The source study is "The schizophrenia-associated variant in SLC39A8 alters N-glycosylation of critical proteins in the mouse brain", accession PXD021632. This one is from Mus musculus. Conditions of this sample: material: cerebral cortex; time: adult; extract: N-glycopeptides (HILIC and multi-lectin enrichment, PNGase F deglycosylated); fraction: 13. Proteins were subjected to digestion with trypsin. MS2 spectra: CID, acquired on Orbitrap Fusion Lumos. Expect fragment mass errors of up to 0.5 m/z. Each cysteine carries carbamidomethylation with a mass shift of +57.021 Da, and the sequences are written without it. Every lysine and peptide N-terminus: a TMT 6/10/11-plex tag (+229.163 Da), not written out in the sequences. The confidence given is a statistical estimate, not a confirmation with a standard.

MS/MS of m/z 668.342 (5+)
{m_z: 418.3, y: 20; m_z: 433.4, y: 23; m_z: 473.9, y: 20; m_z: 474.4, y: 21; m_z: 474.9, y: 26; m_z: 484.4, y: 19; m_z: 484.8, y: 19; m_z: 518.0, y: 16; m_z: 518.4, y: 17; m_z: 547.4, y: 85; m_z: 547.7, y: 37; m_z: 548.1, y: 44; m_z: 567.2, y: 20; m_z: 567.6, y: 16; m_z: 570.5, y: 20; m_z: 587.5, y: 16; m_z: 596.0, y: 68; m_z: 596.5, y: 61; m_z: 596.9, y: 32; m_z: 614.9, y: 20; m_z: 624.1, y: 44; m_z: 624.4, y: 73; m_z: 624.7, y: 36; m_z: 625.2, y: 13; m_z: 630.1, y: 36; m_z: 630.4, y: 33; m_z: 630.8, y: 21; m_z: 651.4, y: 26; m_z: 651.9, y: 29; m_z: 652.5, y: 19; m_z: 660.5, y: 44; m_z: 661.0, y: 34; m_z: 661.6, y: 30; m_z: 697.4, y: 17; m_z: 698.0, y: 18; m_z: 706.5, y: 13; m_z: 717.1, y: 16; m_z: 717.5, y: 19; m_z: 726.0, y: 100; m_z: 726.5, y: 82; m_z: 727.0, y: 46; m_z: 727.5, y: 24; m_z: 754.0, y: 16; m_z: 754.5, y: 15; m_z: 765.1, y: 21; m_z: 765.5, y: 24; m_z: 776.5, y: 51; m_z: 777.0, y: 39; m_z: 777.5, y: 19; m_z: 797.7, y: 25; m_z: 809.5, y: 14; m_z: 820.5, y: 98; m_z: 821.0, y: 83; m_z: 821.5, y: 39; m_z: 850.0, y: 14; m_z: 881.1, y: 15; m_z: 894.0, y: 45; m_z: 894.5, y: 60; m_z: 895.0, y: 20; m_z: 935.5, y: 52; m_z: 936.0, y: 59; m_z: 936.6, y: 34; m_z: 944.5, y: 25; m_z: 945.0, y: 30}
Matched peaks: 433.4 y2 | 473.9 b6^2 | 570.5 y3 | 706.5 b11^2 | 809.5 b5 | 820.5 b13^2 | 850.0 y12^2 | 894.0 b14^2 | 944.5 b15^2
Interpretation: VFFGEHVHGATIN[+0.9840]FTMENQIHQHGK
ID confidence: 0.90
Lower-ranked matches: nothing close
Mods: deamidation on N13; Formula: C145[13C]8H227N39[15N]2O41S; Theoretical neutral mass: 3336.6868 Da; Explained intensity: 13%; Bond coverage: 8 of 24; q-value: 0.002; From protein: Synaptic vesicle glycoprotein 2B (Sv2b, Q8BG39); Protein positions: 429-453; Protein's organism: Mus musculus